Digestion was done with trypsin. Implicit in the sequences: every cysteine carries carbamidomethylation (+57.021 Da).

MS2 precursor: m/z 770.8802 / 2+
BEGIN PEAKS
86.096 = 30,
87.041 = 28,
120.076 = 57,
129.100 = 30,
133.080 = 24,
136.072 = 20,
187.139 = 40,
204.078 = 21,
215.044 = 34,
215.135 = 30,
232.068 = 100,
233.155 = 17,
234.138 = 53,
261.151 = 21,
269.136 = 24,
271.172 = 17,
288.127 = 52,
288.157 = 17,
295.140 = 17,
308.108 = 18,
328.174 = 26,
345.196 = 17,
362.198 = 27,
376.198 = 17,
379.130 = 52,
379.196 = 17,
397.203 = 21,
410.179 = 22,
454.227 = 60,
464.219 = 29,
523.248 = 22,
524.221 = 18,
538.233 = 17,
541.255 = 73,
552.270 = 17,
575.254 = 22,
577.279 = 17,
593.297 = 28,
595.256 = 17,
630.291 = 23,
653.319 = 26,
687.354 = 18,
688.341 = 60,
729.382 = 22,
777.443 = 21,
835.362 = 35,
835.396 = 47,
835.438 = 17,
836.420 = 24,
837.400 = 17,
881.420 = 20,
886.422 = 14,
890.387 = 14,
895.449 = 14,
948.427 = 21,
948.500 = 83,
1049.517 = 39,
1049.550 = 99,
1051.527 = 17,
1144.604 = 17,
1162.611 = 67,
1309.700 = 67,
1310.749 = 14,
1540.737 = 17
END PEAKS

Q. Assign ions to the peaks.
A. [(86.096, "imm L/I"), (129.100, "y1-H2O"), (204.078, "a2"), (379.196, "y3-H2O"), (397.203, "y3"), (454.227, "y4"), (523.248, "y5-H2O"), (541.255, "y5"), (575.254, "b5-H2O"), (688.341, "y6"), (835.396, "y7"), (948.500, "y8"), (1049.517, "y9"), (1144.604, "y10-H2O"), (1162.611, "y10"), (1309.700, "y11"), (1540.737, "p")]

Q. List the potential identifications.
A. ACFLTLFFSGYSK
Estimated probability: 99%

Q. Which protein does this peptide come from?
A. Phosphatidylglycerophosphatase A (DB721_03055, A0A7Z6SS65, Helicobacter pylori), residues 8 to 20; the same sequence is also encoded elsewhere (other genes: 29).

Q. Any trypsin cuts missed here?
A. Missed sites: 0.

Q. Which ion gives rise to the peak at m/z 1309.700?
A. m/z 1309.700 = y11; the last 11 residues (FLTLFFSGYSK), charge 1+.